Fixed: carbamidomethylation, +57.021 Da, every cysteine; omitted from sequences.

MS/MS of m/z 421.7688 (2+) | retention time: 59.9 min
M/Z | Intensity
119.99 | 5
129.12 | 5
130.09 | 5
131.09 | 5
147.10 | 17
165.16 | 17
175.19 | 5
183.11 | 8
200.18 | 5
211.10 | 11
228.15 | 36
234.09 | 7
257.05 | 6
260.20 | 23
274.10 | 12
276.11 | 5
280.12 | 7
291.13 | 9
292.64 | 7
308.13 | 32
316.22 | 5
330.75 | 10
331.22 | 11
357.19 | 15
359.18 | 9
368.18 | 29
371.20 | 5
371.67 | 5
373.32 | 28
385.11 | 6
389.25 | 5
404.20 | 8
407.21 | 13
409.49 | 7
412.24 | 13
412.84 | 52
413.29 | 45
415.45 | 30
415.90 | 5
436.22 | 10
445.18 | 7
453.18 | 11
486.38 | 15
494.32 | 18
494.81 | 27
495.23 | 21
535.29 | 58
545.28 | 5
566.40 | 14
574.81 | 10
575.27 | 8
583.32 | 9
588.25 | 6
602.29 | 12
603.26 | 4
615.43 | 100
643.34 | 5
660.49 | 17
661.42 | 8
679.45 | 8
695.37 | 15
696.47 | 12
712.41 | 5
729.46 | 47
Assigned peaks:
* 147.10 = y1 +K
* 260.20 = y2 +L
* 373.32 = y3 +L
* 486.38 = y4 +I
* 615.43 = y5 +E
* 308.13 = y5^2
* 729.46 = y6 +N
* 228.15 = b2 +LN
* 357.19 = b3 +E
* 583.32 = b5 +IL
* 129.12 = y1-H2O
* 130.09 = y1-NH3
* 712.41 = y6-NH3
* 211.10 = b2-NH3
* 453.18 = b4-NH3
* 566.40 = b5-NH3
* 679.45 = b6-NH3
* 200.18 = a2
* 412.84 = prec-H2O^2
Rank 1: LNEILLK - medium; alternatively LNELIIK - very low
These differ only by I and L, which have the same mass.
Neutral mass: 841.523 Da

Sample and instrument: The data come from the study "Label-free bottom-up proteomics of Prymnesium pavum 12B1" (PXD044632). The sample comes from Prymnesium parvum. Recorded for this sample: strain: 12B1; material: lyophilized cell pellet; extract: tryptic peptides (urea/SDS lysate). Digestion: trypsin. Fragment spectra were generated by CID and measured on Orbitrap Fusion. Fragment tolerance: 0.5 m/z.